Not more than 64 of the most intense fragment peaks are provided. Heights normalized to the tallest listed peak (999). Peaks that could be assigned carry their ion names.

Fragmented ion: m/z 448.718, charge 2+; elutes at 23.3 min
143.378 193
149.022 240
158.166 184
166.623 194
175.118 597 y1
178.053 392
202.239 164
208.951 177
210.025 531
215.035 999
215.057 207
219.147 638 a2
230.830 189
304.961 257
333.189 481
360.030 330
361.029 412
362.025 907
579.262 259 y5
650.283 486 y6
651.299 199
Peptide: VFASDMAR
Reliability: highly likely
Formula: C38H61N11O12S
Bond coverage: 3 of 7
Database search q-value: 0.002
Protein's organism: Mycobacterium tuberculosis

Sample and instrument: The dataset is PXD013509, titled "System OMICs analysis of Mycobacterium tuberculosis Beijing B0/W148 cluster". The sample was taken from Mycobacterium tuberculosis. The sample was digested using trypsin. Acquired on Q Exactive.